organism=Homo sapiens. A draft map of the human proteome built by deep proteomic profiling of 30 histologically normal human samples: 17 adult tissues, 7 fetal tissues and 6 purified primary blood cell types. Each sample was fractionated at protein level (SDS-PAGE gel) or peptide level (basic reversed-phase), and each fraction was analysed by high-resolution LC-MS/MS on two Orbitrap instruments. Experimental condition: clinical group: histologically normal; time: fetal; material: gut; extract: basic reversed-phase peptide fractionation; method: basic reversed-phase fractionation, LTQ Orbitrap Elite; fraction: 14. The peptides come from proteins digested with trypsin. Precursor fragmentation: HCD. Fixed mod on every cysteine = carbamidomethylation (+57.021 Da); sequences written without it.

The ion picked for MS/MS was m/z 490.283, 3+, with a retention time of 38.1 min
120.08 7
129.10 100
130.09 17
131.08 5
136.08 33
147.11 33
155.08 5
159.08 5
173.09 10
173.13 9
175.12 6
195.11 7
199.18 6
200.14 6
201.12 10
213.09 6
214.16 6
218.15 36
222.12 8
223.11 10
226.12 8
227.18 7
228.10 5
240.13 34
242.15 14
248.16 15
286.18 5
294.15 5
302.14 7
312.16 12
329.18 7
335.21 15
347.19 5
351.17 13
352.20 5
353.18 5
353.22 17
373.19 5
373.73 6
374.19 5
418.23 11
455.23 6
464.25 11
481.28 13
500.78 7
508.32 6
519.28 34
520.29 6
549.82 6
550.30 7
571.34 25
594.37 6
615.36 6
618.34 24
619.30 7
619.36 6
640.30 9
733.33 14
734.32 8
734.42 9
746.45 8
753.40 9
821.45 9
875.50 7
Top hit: [-17.0265]-QKLQLEKVTAEAK 99%
Formula: C65H113N17O21
Matched intensity: 60%
Bond coverage: 11 of 12
Measured neutral mass: 1467.827 Da
Residues the ladder does not order: Q1-K2
Peaks accounted for: y1-H2O (129.10), y1-NH3 (130.09), y1 (147.11), TA-H2O internal (155.08), TA internal (173.09), y2-H2O (200.14), y2-NH3 (201.12), LQ-CO internal (214.16), y2 (218.15), b2-H2O (222.12), b2-NH3 (223.11), b2 (240.13), LQ internal (242.15), TAE internal (302.14), y3-H2O (329.18), b3-H2O (335.21), y3 (347.19), b3 (353.22), y7++ (373.73), y4 (418.23), b4-NH3 (464.25), b4 (481.28), y5 (519.28), y10-H2O++ (549.82), y10-NH3++ (550.30), b5 (594.37), y11++ (615.36), y6 (618.34)